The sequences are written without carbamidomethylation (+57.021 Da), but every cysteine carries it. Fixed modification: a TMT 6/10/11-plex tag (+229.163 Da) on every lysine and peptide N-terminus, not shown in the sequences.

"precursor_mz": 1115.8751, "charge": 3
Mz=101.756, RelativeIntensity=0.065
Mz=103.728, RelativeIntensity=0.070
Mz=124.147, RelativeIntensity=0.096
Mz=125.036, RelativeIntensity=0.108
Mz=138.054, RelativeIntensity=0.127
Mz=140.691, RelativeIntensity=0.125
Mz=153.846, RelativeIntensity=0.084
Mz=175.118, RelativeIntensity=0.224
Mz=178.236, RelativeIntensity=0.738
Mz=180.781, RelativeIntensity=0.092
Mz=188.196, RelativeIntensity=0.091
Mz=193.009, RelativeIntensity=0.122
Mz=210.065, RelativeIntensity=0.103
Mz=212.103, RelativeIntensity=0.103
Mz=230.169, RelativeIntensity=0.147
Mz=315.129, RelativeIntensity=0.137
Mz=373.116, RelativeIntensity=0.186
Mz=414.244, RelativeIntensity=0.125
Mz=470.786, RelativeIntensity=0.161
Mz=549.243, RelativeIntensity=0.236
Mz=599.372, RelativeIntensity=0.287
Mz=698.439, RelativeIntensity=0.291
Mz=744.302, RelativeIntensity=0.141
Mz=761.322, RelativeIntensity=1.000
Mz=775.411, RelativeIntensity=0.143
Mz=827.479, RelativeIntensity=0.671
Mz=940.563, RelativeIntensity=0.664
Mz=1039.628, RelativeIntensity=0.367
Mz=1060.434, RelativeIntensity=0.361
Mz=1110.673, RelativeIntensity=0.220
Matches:
#1 QQLVELVAEQADLEQTFNPSDPDCVDR | 0.90
Modifications: only the fixed ones
Molecular formula: C139[13C]4H226N37[15N]O52S
Theoretical neutral mass: 3344.6034 Da
Intensity explained: 69%
Cleavages seen: 10 of 26
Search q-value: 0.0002
From protein: Apoptosis inhibitor 5 (API5, A0ABI7ZNT8)
Location: 211-237
Assigned peaks: 175.118 (y1) | 549.243 (y4) | 761.322 (y6) | 1060.434 (y9) | 599.372 (b3) | 698.439 (b4) | 827.479 (b5) | 940.563 (b6) | 1039.628 (b7) | 1110.673 (b8) | 744.302 (y6-NH3) | 212.103 (internal NP) | 315.129 (internal QAD) | 373.116 (internal PDC) | 230.169 (cleaved tag)

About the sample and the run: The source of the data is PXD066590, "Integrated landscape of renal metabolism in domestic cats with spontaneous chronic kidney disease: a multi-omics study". The sample originates from Felis catus. For digestion, trypsin was used. MS instrument: Orbitrap Fusion Lumos.